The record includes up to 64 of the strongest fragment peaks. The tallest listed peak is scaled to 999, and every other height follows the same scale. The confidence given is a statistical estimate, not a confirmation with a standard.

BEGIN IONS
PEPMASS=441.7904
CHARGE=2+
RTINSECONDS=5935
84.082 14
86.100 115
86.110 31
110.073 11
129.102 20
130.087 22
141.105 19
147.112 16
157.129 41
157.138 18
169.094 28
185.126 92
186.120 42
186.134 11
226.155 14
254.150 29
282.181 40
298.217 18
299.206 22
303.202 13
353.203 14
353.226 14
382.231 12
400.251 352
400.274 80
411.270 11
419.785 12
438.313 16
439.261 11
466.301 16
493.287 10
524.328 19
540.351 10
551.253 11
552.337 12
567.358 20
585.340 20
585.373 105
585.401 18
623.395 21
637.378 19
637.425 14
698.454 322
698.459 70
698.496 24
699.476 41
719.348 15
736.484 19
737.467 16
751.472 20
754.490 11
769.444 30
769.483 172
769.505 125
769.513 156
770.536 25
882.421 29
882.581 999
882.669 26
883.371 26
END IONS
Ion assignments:
84.082: imm K-17
129.102: y1-18
130.087: y1-17
147.112: y1
185.126: b2
254.150: internal PGV
282.181: b5-17^2
298.217: b3
303.202: y3
400.251: y4
466.301: b4-17
585.373: y5
698.454: y6
736.484: b7
769.483: y7
882.581: precursor
Ranking:
1. IALK[Carbamidomethyl]PGVK 90%
Modified residues: carbamidomethylation on K4 | Elemental formula: C41H75N11O10 | Calculated monoisotopic mass: 881.5698 Da | Mass error: -4.1 ppm | Intensity explained: 63% | Cleavages seen: 6 of 7 | Observed mass: 881.566 Da

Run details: Experimental condition: organism: Helicobacter pylori. The digestion used trypsin.